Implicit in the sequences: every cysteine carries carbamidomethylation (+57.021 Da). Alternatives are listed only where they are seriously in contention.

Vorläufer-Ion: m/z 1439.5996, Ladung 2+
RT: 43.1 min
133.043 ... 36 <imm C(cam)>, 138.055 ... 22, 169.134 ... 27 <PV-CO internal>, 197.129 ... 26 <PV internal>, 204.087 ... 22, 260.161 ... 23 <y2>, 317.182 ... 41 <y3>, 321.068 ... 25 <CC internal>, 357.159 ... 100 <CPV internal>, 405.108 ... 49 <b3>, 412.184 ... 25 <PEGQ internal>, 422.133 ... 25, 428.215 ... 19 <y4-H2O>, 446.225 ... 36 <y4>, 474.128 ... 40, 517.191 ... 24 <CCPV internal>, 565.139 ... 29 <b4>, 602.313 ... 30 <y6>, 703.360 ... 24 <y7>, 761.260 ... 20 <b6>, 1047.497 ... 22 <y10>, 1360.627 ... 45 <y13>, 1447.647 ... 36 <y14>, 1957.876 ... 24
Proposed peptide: DECCPVCPEGQVSPTDDQTTGVEGP[Oxidation]K [possible, 40%]; something unlisted [possible, 60%]

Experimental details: Biological source: Equus caballus. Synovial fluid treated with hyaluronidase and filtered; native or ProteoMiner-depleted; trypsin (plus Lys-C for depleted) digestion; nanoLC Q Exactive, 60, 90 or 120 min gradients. Conditions of this sample: material: synovial fluid; extract: ProteoMiner depleted. Peptides were produced with trypsin as the protease. The spectra were recorded on Q Exactive.